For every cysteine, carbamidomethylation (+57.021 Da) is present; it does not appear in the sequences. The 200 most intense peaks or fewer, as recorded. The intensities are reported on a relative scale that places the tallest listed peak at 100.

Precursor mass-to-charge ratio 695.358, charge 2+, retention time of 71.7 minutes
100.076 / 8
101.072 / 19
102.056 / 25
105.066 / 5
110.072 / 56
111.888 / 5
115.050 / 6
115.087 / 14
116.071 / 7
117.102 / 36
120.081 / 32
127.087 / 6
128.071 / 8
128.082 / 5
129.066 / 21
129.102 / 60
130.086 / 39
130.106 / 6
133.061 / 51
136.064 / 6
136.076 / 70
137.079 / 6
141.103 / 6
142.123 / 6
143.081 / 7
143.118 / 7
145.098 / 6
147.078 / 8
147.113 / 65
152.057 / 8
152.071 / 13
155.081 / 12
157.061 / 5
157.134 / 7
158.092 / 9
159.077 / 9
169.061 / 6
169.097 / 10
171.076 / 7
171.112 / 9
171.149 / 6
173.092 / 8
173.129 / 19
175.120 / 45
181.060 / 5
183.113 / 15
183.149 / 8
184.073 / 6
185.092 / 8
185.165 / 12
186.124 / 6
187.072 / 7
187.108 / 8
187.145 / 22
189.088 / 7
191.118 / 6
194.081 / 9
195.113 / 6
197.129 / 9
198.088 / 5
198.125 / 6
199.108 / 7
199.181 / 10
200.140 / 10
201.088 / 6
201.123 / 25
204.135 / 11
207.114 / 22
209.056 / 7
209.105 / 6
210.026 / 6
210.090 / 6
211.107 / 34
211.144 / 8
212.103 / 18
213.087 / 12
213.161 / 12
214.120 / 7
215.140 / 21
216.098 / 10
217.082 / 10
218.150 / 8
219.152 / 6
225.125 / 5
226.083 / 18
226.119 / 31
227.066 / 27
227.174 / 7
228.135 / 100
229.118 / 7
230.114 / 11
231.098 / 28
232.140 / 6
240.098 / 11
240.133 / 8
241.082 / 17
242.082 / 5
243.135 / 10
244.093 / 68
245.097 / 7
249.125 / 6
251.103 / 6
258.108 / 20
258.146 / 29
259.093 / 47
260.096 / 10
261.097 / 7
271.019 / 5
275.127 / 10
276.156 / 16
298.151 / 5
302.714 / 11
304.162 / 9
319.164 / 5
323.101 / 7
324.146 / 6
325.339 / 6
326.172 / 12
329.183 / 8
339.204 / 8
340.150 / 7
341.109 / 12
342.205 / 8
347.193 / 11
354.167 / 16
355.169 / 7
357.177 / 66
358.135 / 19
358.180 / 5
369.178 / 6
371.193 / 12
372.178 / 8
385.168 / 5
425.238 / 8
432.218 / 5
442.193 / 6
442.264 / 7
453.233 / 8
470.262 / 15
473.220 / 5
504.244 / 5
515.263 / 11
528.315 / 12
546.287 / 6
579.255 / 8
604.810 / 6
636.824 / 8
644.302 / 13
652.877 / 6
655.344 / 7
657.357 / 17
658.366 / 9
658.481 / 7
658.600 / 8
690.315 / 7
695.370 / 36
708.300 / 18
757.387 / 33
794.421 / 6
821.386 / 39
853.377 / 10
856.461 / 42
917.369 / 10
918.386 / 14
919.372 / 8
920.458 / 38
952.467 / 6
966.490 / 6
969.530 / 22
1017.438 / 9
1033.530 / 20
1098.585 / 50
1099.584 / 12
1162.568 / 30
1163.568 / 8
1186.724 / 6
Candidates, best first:
1. VQEIVLEM(ox)QER: 99%
Modified residues: oxidation on M8
Cleavages seen: 9 of 10
Species: Caenorhabditis elegans
Measured neutral mass: 1388.701 Da
Order taken from the database: V1-Q2
Marked peaks: imm. Q at 101.072, imm. E at 102.056, y1-17 at 158.092, y1 at 175.120, a2 at 200.140, b2-17 at 211.107, b2 at 228.135, y2 at 304.162, a3 at 329.183, b3-17 at 340.150, int(EIV) at 342.205, b3 at 357.177, b3 iso1 at 358.180, int(QEI) at 371.193, y3 at 432.218, a4 at 442.264, b4-17 at 453.233, b4 at 470.262, y4 at 579.255, y10-18^2+ at 636.824, y5-64 at 644.302, y5 at 708.300, y6-64 at 757.387, b7-17 at 794.421, y6 at 821.386, y7 at 920.458, y8 at 1033.530, y9-64 at 1098.585, y9-64 iso1 at 1099.584, y9 at 1162.568, y9 iso1 at 1163.568

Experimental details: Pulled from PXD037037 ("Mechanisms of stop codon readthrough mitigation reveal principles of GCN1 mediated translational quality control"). Species listed for the study: Caenorhabditis elegans and Homo sapiens. Enzymatic digestion was performed using trypsin. Instrument and fragmentation method: Q Exactive HF, HCD.